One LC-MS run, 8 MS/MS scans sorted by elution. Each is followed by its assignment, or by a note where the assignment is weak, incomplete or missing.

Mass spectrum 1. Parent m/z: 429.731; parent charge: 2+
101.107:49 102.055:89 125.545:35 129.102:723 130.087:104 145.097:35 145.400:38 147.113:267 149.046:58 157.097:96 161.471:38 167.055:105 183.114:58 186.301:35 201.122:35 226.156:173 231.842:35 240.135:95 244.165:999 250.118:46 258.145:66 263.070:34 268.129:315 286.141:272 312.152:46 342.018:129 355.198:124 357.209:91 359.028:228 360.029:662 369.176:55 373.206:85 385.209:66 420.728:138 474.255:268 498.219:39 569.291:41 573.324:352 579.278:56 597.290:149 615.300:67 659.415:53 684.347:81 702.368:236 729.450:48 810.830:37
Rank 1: [+27.9949]-KEVTEPK
Certainty: probable, 85%
Close rivals: anything else (unlikely, 15%)
PTMs: formylation on the N-terminus; Elemental formula: C37H63N9O14; Protein match: Dihydrolipoyllysine-residue succinyltransferase component of 2-oxoglutarate dehydrogenase complex, mitochondrial (KGD2, P19262); Protein positions: 200-206; Organism: Saccharomyces cerevisiae
Ions assigned:
101.107 49 imm K
102.055 89 imm E
125.545 35 ?
129.102 723 a1
130.087 104 y1-NH3
145.097 35 ?
145.400 38 ?
147.113 267 y1
149.046 58 ?
157.097 96 b1
161.471 38 ?
167.055 105 ?
183.114 58 int VT-H2O
186.301 35 ?
201.122 35 int VT
226.156 173 y2-H2O
231.842 35 ?
240.135 95 ?
244.165 999 y2
250.118 46 ?
258.145 66 a2
263.070 34 ?
268.129 315 b2-H2O
286.141 272 b2
312.152 46 ?
342.018 129 ?
355.198 124 y3-H2O
357.209 91 a3
359.028 228 ?
360.029 662 ?
369.176 55 ?
373.206 85 y3
385.209 66 b3
420.728 138 precursor-H2O++
474.255 268 y4
498.219 39 ?
569.291 41 ?
573.324 352 y5
579.278 56 ?
597.290 149 b5-H2O
615.300 67 b5
659.415 53 ?
684.347 81 ?
702.368 236 y6
729.450 48 ?
810.830 37 ?

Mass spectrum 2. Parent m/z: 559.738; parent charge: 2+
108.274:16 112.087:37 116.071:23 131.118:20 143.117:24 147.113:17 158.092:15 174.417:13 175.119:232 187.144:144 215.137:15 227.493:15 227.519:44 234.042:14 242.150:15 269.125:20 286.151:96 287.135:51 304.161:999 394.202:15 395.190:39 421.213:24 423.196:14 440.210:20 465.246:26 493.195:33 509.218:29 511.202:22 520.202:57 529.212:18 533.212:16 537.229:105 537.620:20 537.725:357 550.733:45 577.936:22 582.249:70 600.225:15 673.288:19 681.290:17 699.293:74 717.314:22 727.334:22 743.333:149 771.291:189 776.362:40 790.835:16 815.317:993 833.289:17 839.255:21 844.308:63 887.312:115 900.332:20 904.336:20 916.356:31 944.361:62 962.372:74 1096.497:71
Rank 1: TLGQDYDER + a sodium ion in place of a proton (+21.982 Da) (site open)
Certainty: probable, 90%
Protein match: Prohibitin-2 (PHB2, P50085); Protein positions: 140-148; Organism: Saccharomyces cerevisiae
Ions assigned:
108.274 16 ?
112.087 37 imm R-NH3
116.071 23 ?
131.118 20 ?
143.117 24 ?
147.113 17 ?
158.092 15 y1-NH3
174.417 13 ?
175.119 232 y1
187.144 144 a2
215.137 15 b2
227.493 15 ?
227.519 44 ?
234.042 14 ?
242.150 15 ?
269.125 20 ?
286.151 96 y2-H2O
287.135 51 y2-NH3
304.161 999 y2
394.202 15 ?
395.190 39 ?
421.213 24 ?
423.196 14 ?
440.210 20 ?
465.246 26 ?
493.195 33 ?
509.218 29 y8++
511.202 22 ?
520.202 57 b5-NH3
529.212 18 ?
533.212 16 ?
537.229 105 b5
537.620 20 ?
537.725 357 ?
550.733 45 precursor-H2O++
577.936 22 ?
582.249 70 y4
600.225 15 ?
673.288 19 ?
681.290 17 ?
699.293 74 ?
717.314 22 ?
727.334 22 ?
743.333 149 ?
771.291 189 ?
776.362 40 ?
790.835 16 ?
815.317 993 b7
833.289 17 ?
839.255 21 ?
844.308 63 ?
887.312 115 y7-NH3
900.332 20 ?
904.336 20 y7
916.356 31 ?
944.361 62 b8
962.372 74 ?
1096.497 71 ?

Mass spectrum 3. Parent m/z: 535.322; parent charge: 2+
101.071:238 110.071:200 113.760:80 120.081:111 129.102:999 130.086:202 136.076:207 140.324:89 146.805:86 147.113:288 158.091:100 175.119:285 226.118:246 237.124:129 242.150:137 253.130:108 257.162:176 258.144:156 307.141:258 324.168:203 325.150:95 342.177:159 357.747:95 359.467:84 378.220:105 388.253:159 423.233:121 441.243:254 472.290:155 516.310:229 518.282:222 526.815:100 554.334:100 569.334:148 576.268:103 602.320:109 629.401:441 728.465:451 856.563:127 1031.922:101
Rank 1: [+27.9949]-ANKVIQLQK
Certainty: probable, 90%
PTMs: formylation on the N-terminus; Elemental formula: C47H84N14O14; Protein match: Cytochrome c oxidase subunit 7, mitochondrial (COX7, P10174); Protein positions: 2-10; Organism: Saccharomyces cerevisiae
Ions assigned:
101.071 238 imm Q
110.071 200 ?
113.760 80 ?
120.081 111 ?
129.102 999 y1-H2O
130.086 202 y1-NH3
136.076 207 ?
140.324 89 ?
146.805 86 ?
147.113 288 y1
158.091 100 ?
175.119 285 ?
226.118 246 ?
237.124 129 ?
242.150 137 int IQ
253.130 108 ?
257.162 176 y2-H2O
258.144 156 y2-NH3
307.141 258 ?
324.168 203 b3-H2O
325.150 95 b3-NH3
342.177 159 b3
357.747 95 ?
359.467 84 ?
378.220 105 ?
388.253 159 y3
423.233 121 b4-H2O
441.243 254 b4
472.290 155 ?
516.310 229 y4
518.282 222 ?
526.815 100 precursor-NH3++
554.334 100 b5
569.334 148 ?
576.268 103 ?
602.320 109 ?
629.401 441 y5
728.465 451 y6
856.563 127 y7
1031.922 101 ?

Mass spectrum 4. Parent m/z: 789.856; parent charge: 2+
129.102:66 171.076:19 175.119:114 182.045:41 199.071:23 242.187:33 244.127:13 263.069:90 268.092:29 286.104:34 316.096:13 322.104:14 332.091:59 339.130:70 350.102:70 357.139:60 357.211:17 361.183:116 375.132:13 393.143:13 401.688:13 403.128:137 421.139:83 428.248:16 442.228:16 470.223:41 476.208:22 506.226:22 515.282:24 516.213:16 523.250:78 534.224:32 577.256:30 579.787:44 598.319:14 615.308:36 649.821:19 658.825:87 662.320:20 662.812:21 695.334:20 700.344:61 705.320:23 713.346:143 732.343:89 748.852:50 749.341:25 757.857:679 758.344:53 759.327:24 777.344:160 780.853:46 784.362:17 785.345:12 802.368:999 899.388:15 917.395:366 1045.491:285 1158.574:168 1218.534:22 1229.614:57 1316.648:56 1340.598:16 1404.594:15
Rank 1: DM[+15.9949]SALKDPQTDADR
Certainty: confident, 99%
PTMs: oxidation on M2; Elemental formula: C62H103N19O27S; Protein match: Cytochrome b-c1 complex subunit Rieske, mitochondrial (RIP1, P08067); Protein positions: 133-146; Organism: Saccharomyces cerevisiae
Ions assigned:
129.102 66 ?
171.076 19 ?
175.119 114 y1
182.045 41 ?
199.071 23 b2-CH4SO
242.187 33 int LK
244.127 13 int KD
263.069 90 b2
268.092 29 ?
286.104 34 b3-CH4SO
316.096 13 ?
322.104 14 a3
332.091 59 b3-H2O
339.130 70 ?
350.102 70 b3
357.139 60 b4-CH4SO
357.211 17 int LKD
361.183 116 y3
375.132 13 ?
393.143 13 a4
401.688 13 y7++
403.128 137 b4-H2O
421.139 83 b4
428.248 16 int ALKD
442.228 16 ?
470.223 41 b5-CH4SO
476.208 22 y4
506.226 22 a5
515.282 24 ?
516.213 16 b5-H2O
523.250 78 y9++
534.224 32 b5
577.256 30 y5
579.787 44 y10++
598.319 14 b6-CH4SO
615.308 36 y11++
649.821 19 y12-H2O++
658.825 87 y12++
662.320 20 b6
662.812 21 ?
695.334 20 ?
700.344 61 y13-CH4SO++
705.320 23 y6
713.346 143 b7-CH4SO
732.343 89 y13++
748.852 50 ?
749.341 25 ?
757.857 679 precursor-CH4SO++
758.344 53 ?
759.327 24 b7-H2O
777.344 160 b7
780.853 46 precursor-H2O++
784.362 17 y7-H2O
785.345 12 y7-NH3
802.368 999 y7
899.388 15 y8-H2O
917.395 366 y8
1045.491 285 y9
1158.574 168 y10
1218.534 22 b11
1229.614 57 y11
1316.648 56 y12
1340.598 16 b13-CH4SO
1404.594 15 b13

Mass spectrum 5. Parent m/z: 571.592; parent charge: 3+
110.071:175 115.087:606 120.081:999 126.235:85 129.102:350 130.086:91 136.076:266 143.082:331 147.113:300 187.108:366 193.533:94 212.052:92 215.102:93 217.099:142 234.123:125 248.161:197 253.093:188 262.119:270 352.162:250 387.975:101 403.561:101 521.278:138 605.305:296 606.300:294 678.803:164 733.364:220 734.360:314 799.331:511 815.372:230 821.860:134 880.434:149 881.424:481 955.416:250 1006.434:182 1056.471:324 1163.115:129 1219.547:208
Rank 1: AAVDHYTGVM[+31.9898]DC[+57.0215]LTK
Certainty: probable, 85%
Close rivals: anything else (unlikely, 15%)
PTMs: dioxidation on M10 and carbamidomethylation on C12; Elemental formula: C71H113N19O26S2; Protein match: Mitochondrial 2-oxodicarboxylate carrier 1 (ODC1, Q03028); Protein positions: 56-70; Organism: Saccharomyces cerevisiae
Ions assigned:
110.071 175 imm H
115.087 606 a2
120.081 999 ?
126.235 85 ?
129.102 350 y1-H2O
130.086 91 y1-NH3
136.076 266 imm Y
143.082 331 b2
147.113 300 y1
187.108 366 int VD-CO
193.533 94 ?
212.052 92 ?
215.102 93 int VD
217.099 142 ?
234.123 125 ?
248.161 197 y2
253.093 188 int DH
262.119 270 ?
352.162 250 int VDH
387.975 101 ?
403.561 101 ?
521.278 138 y4
605.305 296 ?
606.300 294 ?
678.803 164 y11++
733.364 220 ?
734.360 314 ?
799.331 511 y6
815.372 230 b8
821.860 134 ?
880.434 149 ?
881.424 481 ?
955.416 250 y8
1006.434 182 ?
1056.471 324 y9
1163.115 129 ?
1219.547 208 y10

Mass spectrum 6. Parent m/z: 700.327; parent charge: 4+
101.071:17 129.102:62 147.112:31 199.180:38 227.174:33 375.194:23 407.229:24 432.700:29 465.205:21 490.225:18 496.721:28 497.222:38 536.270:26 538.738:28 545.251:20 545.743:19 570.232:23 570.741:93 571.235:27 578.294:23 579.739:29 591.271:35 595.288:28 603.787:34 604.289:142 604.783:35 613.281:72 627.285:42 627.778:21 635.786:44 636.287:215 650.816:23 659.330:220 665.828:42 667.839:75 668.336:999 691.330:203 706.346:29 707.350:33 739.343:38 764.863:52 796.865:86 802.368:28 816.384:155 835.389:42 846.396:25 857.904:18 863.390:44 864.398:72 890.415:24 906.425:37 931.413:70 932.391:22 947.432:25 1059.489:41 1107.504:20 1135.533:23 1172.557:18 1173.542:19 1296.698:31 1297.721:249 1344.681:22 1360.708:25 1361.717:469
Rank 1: TPHEIQEANSVDM[+15.9949]SALKDPQTDAD[+14.0157]R
Certainty: likely, 75%
Close rivals: TPHEIQEANSVDM[+15.9949]SALKDPQTD[+14.0157]ADR (unlikely, 10%); TPHEIQEANSVDM[+15.9949]SALKDPQTDADR[+14.0157] (unlikely, 10%)
Protein match: Cytochrome b-c1 complex subunit Rieske, mitochondrial (RIP1, P08067); Protein positions: 122-146; Organism: Saccharomyces cerevisiae
Ions assigned (best match):
101.071 17 imm Q
129.102 62 ?
147.112 31 ?
199.180 38 ?
227.174 33 ?
375.194 23 y3
407.229 24 ?
432.700 29 ?
465.205 21 b4
490.225 18 y4
496.721 28 ?
497.222 38 ?
536.270 26 ?
538.738 28 ?
545.251 20 b10-H2O++
545.743 19 b10-NH3++
570.232 23 ?
570.741 93 ?
571.235 27 ?
578.294 23 b5
579.739 29 ?
591.271 35 y5
595.288 28 b11-NH3++
603.787 34 b11++
604.289 142 ?
604.783 35 ?
613.281 72 ?
627.285 42 ?
627.778 21 ?
635.786 44 ?
636.287 215 ?
650.816 23 ?
659.330 220 ?
665.828 42 y12++
667.839 75 ?
668.336 999 ?
691.330 203 ?
706.346 29 b6
707.350 33 y13-CH4SO++
739.343 38 y13++
764.863 52 y14-CH4SO++
796.865 86 y14++
802.368 28 ?
816.384 155 y7
835.389 42 b7
846.396 25 y15++
857.904 18 ?
863.390 44 ?
864.398 72 ?
890.415 24 ?
906.425 37 b8
931.413 70 y8
932.391 22 ?
947.432 25 ?
1059.489 41 y9
1107.504 20 b10
1135.533 23 ?
1172.557 18 ?
1173.542 19 ?
1296.698 31 ?
1297.721 249 ?
1344.681 22 ?
1360.708 25 ?
1361.717 469 ?

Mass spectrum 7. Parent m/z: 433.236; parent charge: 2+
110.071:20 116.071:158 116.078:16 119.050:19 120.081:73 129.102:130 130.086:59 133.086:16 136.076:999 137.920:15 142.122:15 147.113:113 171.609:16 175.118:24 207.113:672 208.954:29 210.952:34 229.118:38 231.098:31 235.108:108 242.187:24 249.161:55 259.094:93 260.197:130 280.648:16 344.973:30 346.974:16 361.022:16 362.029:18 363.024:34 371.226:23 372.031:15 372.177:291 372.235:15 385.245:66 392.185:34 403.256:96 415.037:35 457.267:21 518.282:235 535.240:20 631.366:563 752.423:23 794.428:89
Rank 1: AYLDE[+14.0157]LK
Certainty: probable, 90%
PTMs: methylation on E5; Elemental formula: C40H64N8O13; Protein match: Cytochrome c oxidase subunit 6, mitochondrial (COX6, P00427); Protein positions: 123-129; Organism: Saccharomyces cerevisiae
Ions assigned:
110.071 20 ?
116.071 158 ?
116.078 16 ?
119.050 19 ?
120.081 73 ?
129.102 130 y1-H2O
130.086 59 y1-NH3
133.086 16 ?
136.076 999 imm Y
137.920 15 ?
142.122 15 ?
147.113 113 y1
171.609 16 ?
175.118 24 ?
207.113 672 a2
208.954 29 ?
210.952 34 ?
229.118 38 int LD
231.098 31 int DE[+14.0157]-CO
235.108 108 b2
242.187 24 y2-H2O
249.161 55 ?
259.094 93 int DE[+14.0157]
260.197 130 y2
280.648 16 ?
344.973 30 ?
346.974 16 ?
361.022 16 ?
362.029 18 ?
363.024 34 ?
371.226 23 ?
372.031 15 ?
372.177 291 int LDE[+14.0157]
372.235 15 ?
385.245 66 y3-H2O
392.185 34 int YLD
403.256 96 y3
415.037 35 ?
457.267 21 ?
518.282 235 y4
535.240 20 int YLDE[+14.0157]
631.366 563 y5
752.423 23 ?
794.428 89 y6

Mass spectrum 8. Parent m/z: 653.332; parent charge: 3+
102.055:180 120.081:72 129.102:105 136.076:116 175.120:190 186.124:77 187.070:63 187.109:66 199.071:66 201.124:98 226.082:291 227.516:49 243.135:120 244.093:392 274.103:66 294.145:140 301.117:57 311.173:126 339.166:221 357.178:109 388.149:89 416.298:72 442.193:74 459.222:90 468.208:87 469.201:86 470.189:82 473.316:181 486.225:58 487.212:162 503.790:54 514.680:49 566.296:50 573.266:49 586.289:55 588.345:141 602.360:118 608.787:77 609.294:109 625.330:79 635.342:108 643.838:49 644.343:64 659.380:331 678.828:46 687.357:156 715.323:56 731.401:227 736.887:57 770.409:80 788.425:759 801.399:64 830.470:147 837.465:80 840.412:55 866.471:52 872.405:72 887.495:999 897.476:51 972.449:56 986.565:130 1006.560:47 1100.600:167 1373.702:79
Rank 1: ENLEVSGENVVEADLK[+57.0215]R
Certainty: likely, 70%
Close rivals: anything else (unlikely, 30%)
Ions assigned:
102.055 180 a1
120.081 72 ?
129.102 105 ?
136.076 116 ?
175.120 190 y1
186.124 77 ?
187.070 63 int GE
187.109 66 int VS
199.071 66 ?
201.124 98 ?
226.082 291 b2-H2O
227.516 49 ?
243.135 120 int LE
244.093 392 b2
274.103 66 int SGE
294.145 140 ?
301.117 57 int GEN
311.173 126 ?
339.166 221 b3-H2O
357.178 109 b3
388.149 89 int SGEN
416.298 72 ?
442.193 74 ?
459.222 90 ?
468.208 87 b4-H2O
469.201 86 b4-NH3
470.189 82 ?
473.316 181 y3
486.225 58 b4
487.212 162 ?
503.790 54 ?
514.680 49 ?
566.296 50 ?
573.266 49 ?
586.289 55 ?
588.345 141 y4
602.360 118 ?
608.787 77 ?
609.294 109 ?
625.330 79 ?
635.342 108 ?
643.838 49 y11++
644.343 64 y11++ isotope
659.380 331 y5
678.828 46 y12-NH3++
687.357 156 y12++
715.323 56 ?
731.401 227 ?
736.887 57 y13++
770.409 80 y6-H2O
788.425 759 y6
801.399 64 y14++
830.470 147 ?
837.465 80 ?
840.412 55 ?
866.471 52 ?
872.405 72 ?
887.495 999 y7
897.476 51 ?
972.449 56 ?
986.565 130 y8
1006.560 47 ?
1100.600 167 y9
1373.702 79 y12

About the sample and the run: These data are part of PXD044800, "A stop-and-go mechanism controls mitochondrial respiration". The specimen is from Saccharomyces cerevisiae. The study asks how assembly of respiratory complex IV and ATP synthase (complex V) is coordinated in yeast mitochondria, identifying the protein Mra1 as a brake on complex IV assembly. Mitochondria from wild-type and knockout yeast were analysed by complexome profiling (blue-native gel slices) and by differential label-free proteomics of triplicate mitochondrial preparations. Sample conditions: material: mitochondria. Digested with trypsin. The measurements were made on Orbitrap Exploris 480.